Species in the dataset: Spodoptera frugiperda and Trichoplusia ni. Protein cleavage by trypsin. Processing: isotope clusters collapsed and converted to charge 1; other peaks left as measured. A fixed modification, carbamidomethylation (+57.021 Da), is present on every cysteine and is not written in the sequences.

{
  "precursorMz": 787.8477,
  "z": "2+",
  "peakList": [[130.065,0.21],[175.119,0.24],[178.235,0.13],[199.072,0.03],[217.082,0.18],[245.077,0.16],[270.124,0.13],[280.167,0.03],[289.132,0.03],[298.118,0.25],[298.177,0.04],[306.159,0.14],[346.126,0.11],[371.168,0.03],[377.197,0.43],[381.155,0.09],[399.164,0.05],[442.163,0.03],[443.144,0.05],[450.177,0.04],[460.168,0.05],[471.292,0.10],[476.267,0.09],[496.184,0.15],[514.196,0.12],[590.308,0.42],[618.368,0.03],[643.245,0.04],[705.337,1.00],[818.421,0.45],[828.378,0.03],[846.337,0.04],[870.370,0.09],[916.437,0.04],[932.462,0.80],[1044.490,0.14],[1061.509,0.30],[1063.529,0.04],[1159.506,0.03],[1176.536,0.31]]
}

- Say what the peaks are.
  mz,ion
175.12,y(1)+
306.16,y(2)+
377.20,y(3)+
476.27,y(4)+
590.31,y(5)+
705.34,y(6)+
818.42,y(7)+
932.46,y(8)+
1061.51,y(9)+
1176.54,y(10)+
298.12,b(2)+
399.16,b(3)+
514.20,b(4)+
643.25,b(5)+
870.37,b(7)+
289.13,y(2)-NH3+
1044.49,y(9)-NH3+
1159.51,y(10)-NH3+
381.16,b(3)-H2O+
496.18,b(4)-H2O+
270.12,a(2)+
371.17,a(3)+
199.07,TD-H2O internal
217.08,TD internal
245.08,DE internal
346.13,TDE internal
460.17,TDEN internal

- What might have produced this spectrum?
    [-17.0265]-QWTDENIDNVAMR (prob. 0.99)

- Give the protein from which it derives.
  Dynein heavy chain, cytoplasmic (LOC113503403, A0A7E5WLB6, Trichoplusia ni), residues 2837 to 2849.

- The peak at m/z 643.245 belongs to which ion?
  The annotation at m/z 643.245 is b(5)+, which stands for the first 5 residues (QWTDE), charge 1+.

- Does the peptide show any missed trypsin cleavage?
  Zero.